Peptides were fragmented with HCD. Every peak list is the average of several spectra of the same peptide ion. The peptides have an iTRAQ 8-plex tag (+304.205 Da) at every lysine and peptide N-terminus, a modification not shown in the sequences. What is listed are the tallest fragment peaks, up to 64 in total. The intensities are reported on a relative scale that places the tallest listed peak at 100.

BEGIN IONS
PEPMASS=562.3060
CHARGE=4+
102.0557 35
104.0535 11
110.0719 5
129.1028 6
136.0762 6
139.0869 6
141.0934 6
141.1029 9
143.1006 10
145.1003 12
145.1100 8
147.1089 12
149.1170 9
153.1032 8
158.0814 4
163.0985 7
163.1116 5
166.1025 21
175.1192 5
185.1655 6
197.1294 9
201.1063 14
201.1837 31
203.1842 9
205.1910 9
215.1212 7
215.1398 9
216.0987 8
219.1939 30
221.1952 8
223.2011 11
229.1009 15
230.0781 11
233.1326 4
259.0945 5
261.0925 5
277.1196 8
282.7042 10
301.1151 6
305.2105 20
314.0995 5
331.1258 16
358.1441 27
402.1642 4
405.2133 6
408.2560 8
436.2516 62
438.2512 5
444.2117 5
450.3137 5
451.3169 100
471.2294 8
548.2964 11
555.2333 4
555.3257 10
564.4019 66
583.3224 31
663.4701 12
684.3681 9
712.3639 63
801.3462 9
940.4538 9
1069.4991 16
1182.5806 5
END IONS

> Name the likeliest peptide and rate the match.
MFEPMELTNDAVIK, 0.99

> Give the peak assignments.
451.32 (y1+) | 564.40 (y2+) | 282.70 (y2++) | 663.47 (y3+) | 436.25 (b1+) | 583.32 (b2+) | 712.36 (b3+) | 940.45 (b5+) | 1069.50 (b6+) | 1182.58 (b7+) | 408.26 (a1+) | 555.33 (a2+) | 684.37 (a3+) | 197.13 (LT-H2O internal) | 201.11 (PM-CO internal) | 215.14 (LT internal) | 216.10 (TN internal) | 229.10 (PM internal) | 230.08 (ND internal) | 261.09 (ME internal) | 277.12 (FE internal) | 301.12 (NDA internal) | 331.13 (TND internal) | 358.14 (EPM internal) | 402.16 (TNDA internal) | 444.21 (LTND internal) | 471.23 (PMEL internal) | 102.06 (immonium E) | 104.05 (immonium M) | 305.21 (whole tag)

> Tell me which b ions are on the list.
b1, b2, b3, b5, b6 and b7.

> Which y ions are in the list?
y1, y2 and y3.

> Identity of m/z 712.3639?
The identity of the m/z 712.3639 peak is b3+: the first 3 residues (MFE), charge 1+.